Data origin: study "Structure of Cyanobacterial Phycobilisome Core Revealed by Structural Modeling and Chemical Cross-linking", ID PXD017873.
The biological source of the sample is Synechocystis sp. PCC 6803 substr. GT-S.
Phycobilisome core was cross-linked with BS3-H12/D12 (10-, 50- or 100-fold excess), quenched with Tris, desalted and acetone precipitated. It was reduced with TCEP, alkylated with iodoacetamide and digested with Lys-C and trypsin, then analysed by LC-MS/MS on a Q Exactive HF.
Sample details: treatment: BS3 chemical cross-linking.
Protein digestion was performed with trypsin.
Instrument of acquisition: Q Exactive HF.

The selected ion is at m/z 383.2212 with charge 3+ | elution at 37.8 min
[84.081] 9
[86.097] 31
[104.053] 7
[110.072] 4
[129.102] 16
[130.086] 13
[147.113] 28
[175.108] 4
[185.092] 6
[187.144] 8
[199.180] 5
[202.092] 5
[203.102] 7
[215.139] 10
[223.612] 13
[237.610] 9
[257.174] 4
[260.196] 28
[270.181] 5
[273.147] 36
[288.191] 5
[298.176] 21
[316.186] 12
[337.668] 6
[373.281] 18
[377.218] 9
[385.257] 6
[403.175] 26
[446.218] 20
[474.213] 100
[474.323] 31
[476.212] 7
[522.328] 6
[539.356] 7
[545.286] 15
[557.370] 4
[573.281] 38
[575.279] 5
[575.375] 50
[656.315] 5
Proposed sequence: MRDAVTTLIK
Confidence: 0.99
Other possibilities: n/a
Precursor error: -1.1 ppm; Share of listed intensity explained: 85%; Backbone bonds with an ion: 7 of 9; Source protein: Allophycocyanin subunit beta-18 (apcF, P74551); Position in protein: 1-10; Measured neutral mass: 1146.642 Da
Labelled peaks:
84.08  Imm-K-NH3
86.10  Imm-L/I
104.05  Imm-M
129.10  y1-H2O
130.09  y1-NH3
147.11  y1
175.11  int TT-CO
185.09  int TT-H2O
187.14  y3^2
202.09  b3^2
203.10  int TT
215.14  int TL
237.61  b4^2
260.20  y2
288.19  y5^2
298.18  int TTL-H2O
316.19  int TTL
337.67  b6^2
373.28  y3
377.22  p-H2O^3
403.18  b3
446.22  a4
474.21  b4
474.32  y4
545.29  a5
557.37  y5-H2O
573.28  b5
575.38  y5
656.32  b6-H2O